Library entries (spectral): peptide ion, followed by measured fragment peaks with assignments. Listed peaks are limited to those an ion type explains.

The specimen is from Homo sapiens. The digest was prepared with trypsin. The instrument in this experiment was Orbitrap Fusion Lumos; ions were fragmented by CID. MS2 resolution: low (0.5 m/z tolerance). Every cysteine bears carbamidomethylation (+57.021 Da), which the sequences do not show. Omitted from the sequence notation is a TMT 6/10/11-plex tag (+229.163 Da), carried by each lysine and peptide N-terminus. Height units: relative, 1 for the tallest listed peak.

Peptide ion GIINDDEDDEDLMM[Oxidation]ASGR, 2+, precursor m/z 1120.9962
400.3	0.13 "b2"
513.4	0.11 "b3"
627.5	0.12 "b4"
742.5	0.57 "b5"
781.4	0.38 "y7"
857.5	0.58 "b6"
986.5	0.12 "b7"
1025.5	0.36 "y9"
1101.6	0.50 "b8"
1140.5	0.24 "y10"
1216.6	0.57 "b9"
1345.6	0.12 "b10"
1384.6	0.34 "y12"
1460.7	1.00 "b11"
1499.5	0.40 "y13"
1704.8	0.18 "b13"
1728.7	0.15 "y15"
Match confidence: 90%
Competing matches: GIINDDEDDEDLM[Oxidation]MASGR (5%)